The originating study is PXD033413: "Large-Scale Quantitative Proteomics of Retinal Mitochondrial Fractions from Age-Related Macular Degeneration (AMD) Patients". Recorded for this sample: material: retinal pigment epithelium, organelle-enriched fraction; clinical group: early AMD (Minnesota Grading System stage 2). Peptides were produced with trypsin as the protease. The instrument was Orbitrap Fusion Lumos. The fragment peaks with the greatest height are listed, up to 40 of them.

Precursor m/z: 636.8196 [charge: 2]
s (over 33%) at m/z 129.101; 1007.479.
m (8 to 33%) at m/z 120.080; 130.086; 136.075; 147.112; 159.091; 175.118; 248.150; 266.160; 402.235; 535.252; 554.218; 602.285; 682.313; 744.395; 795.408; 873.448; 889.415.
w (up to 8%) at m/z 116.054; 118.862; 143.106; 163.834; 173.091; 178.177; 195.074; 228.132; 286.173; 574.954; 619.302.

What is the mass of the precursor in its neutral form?
M = (m/z − 1.00728) × 2 = 1271.625 Da.

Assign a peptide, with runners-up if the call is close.
HKPDLFSWDK
Chance of being right: 99%

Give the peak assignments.
mz,ion
147.112,y1 +K
535.252,y4 +SWD
682.313,y5 +F
795.408,y6 +L
1007.479,y8 +PD
266.160,b2 +HK
129.101,y1-H2O
130.086,y1-NH3
248.150,b2-H2O
120.080,imm F
159.091,imm W

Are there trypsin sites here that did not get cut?
Count: 0.

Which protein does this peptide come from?
Utrophin (UTRN, P46939), residues 192 to 201.

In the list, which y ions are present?
y1, y4, y5, y6 and y8.

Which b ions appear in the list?
b2.